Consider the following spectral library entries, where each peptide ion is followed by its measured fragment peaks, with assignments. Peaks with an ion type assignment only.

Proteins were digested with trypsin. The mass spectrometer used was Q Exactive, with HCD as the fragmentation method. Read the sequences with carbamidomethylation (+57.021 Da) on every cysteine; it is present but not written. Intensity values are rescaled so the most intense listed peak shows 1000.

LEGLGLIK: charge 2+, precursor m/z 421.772
84.08:45 "immonium K-NH3"
86.10:1000 "immonium L/I"
102.06:48 "immonium E"
129.10:83 "y1-H2O"
130.09:38 "y1-NH3"
147.11:82 "y1"
215.14:389 "a2"
228.13:31 "GLG internal"
242.19:48 "y2-H2O"
243.13:154 "b2"
260.20:95 "y2"
300.15:24 "b3"
341.22:72 "GLGL internal"
430.30:44 "y4"
600.41:397 "y6"
711.44:37 "y7-H2O"
729.45:144 "y7"
Reliability: 0.99

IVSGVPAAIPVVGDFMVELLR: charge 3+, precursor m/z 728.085
169.10:107 "PA internal"
169.13:417 "VP-CO internal"
175.12:133 "y1"
185.16:378 "a2"
197.13:453 "VP internal"
213.16:253 "b2"
240.13:477 "PAA internal"
244.13:129 "VSG internal"
288.20:100 "y2"
296.20:160 "PVV internal"
339.20:86 "b4-H2O"
343.20:114 "VSGV internal"
353.22:461 "PAAI internal"
357.21:282 "b4"
401.29:138 "y3"
428.29:151 "a5"
456.28:287 "b5"
468.25:189 "PVVGD internal"
530.33:254 "y4"
549.34:70 "PAAIPV internal"
629.40:388 "y5"
687.88:470 "y12 2+"
695.41:360 "b8"
760.44:361 "y6"
808.49:403 "b9"
907.51:301 "y7"
1004.62:81 "b11"
1022.53:237 "y8"
1079.56:986 "y9"
1178.62:679 "y10"
1277.69:130 "y11"
1374.75:1000 "y12"
Reliability: 0.99

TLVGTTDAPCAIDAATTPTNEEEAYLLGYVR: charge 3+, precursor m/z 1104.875
437.25:86 "y3"
442.21:93 "PCAI internal"
494.27:387 "y4"
557.24:135 "PCAID internal"
607.36:207 "y5"
628.28:82 "PCAIDA internal"
688.35:72 "b7"
720.44:189 "y6"
741.38:172 "b8-H2O"
759.39:165 "b8"
827.41:304 "y14 2+"
877.94:87 "y15 2+"
878.44:102 "y15 2+ isotope"
1016.48:63 "b10"
1083.59:133 "y9"
1087.51:140 "b11"
1200.59:107 "b12"
1212.63:157 "y10"
1315.63:73 "b13"
1341.67:87 "y11"
1455.72:92 "y12"
1457.70:72 "b15"
1540.74:78 "b16-H2O"
1636.80:86 "y14-NH3"
1653.82:1000 "y14"
1754.86:131 "y15"
1855.91:113 "y16"
Reliability: 0.99

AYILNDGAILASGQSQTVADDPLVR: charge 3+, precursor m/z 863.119
186.09:206 "GQ internal"
207.11:189 "a2"
235.11:420 "b2"
273.12:149 "SGQ internal"
348.19:367 "b3"
484.32:881 "y4"
599.35:255 "y5"
714.38:335 "y6"
785.42:1000 "y7"
801.38:192 "b8-NH3"
818.40:173 "b8"
884.49:449 "y8"
931.49:152 "b9"
985.53:497 "y9"
1113.60:197 "y10"
1200.62:217 "y11"
Reliability: 0.99